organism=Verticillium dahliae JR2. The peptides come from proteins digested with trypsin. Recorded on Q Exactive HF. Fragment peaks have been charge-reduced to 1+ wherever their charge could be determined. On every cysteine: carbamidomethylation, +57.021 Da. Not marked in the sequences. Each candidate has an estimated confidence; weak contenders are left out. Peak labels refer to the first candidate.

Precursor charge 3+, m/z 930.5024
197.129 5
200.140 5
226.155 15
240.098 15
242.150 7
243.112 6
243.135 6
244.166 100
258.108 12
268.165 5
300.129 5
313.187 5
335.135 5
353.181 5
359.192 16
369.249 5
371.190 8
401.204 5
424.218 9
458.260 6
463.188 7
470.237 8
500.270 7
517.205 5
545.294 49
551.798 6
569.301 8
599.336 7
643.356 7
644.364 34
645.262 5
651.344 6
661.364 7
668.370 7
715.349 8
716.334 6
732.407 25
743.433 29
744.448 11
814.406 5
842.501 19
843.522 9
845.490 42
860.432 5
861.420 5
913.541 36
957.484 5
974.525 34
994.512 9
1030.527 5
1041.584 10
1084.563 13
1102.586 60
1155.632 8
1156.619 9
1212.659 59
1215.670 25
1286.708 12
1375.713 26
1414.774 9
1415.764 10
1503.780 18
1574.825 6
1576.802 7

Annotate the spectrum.
244.166 [y2] | 359.192 [y3] | 458.260 [y4] | 545.294 [y5] | 644.364 [y6] | 743.433 [y7] | 842.501 [y8] | 913.541 [y9] | 1041.584 [y10] | 1155.632 [y11] | 1212.659 [y12] | 1375.713 [y13] | 1503.780 [y15] | 1574.825 [y16] | 661.364 [b6] | 732.407 [b7] | 845.490 [b8] | 974.525 [b9] | 1102.586 [b10] | 551.798 [b10^2] | 1215.670 [b11] | 1286.708 [b12] | 1414.774 [b14] | 226.155 [y2-H2O] | 643.356 [b6-H2O] | 1084.563 [b10-H2O] | 599.336 [b11-H2O^2] | 240.098 [internal EQ-H2O] | 242.150 [internal QI] | 243.135 [internal IE] | 258.108 [internal EQ] | 300.129 [internal GNQ] | 313.187 [internal QIA] | 335.135 [internal YGN] | 353.181 [internal IEQ-H2O] | 369.249 [internal AVVV] | 371.190 [internal IEQ] | 401.204 [internal VSVD]

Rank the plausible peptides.
* KLFGNTAIEQIAGAYGNQAVVVSVDPK, high, 99%

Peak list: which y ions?
y2, y3, y4, y5, y6, y7, y8, y9, y10, y11, y12, y13, y15 and y16.

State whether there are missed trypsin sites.
The count is 1, after K1.

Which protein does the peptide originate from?
Imidazole glycerol phosphate synthase hisHF (BJF96_g7020, A0A2J8CUR8), residues 378 to 404.

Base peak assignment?
The annotation at m/z 244.166 is y2, which stands for the last 2 residues (PK), charge 1+.